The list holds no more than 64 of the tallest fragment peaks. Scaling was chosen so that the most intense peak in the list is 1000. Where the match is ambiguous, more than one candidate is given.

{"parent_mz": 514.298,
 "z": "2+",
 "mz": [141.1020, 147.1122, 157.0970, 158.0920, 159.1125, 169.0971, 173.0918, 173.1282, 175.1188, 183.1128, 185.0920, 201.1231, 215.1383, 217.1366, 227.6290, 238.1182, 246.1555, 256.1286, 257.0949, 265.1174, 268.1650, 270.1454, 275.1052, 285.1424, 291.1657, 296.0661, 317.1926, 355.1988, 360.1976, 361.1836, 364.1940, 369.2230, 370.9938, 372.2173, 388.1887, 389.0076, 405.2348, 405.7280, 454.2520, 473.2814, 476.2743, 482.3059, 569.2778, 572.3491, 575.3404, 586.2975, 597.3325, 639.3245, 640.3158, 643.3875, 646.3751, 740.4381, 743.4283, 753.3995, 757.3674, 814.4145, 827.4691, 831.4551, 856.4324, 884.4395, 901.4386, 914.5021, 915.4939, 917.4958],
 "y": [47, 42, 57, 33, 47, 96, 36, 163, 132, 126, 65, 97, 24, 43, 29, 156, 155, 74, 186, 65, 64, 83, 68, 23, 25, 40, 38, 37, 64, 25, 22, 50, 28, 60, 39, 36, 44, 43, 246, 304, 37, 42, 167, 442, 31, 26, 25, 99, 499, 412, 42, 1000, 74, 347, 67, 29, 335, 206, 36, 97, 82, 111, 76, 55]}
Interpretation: LSSPAVINAR 99%
PTMs: none
Matched intensity: 56%
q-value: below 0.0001
Protein match: Trypsin-3 (PRSS3, P35030)
Location: 170-179
Protein's organism: Homo sapiens
Neutral mass: 1026.581 Da
Ion assignments:
int. PA-28	141.1020
int. SP-28	157.0970
y1-17	158.0920
int. PA	169.0971
a2	173.1282
y1	175.1188
b2-18	183.1128
int. SP	185.0920
b2	201.1231
int. SPA-18	238.1182
y2	246.1555
int. SPA	256.1286
int. PAV	268.1650
b3-18	270.1454
int. SPAV	355.1988
y3	360.1976
y8-18^2+	405.2348
y8-17^2+	405.7280
y4	473.2814
y5	572.3491
y6	643.3875
y7	740.4381
y8	827.4691
y9	914.5021

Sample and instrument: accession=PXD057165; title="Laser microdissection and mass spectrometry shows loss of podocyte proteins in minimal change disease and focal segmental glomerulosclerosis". Sample source (organism): Homo sapiens. Observational proteomic study comparing podocyte proteins in laser-microdissected glomeruli from kidney biopsies of adults with minimal change disease and primary focal segmental glomerulosclerosis against membranous nephropathy (proteinuric control) and time-zero kidney transplant biopsies (nonproteinuric control). Each case was processed and analysed separately by label-free LC-MS/MS. The proteins had been digested by trypsin. Recorded on Q Exactive.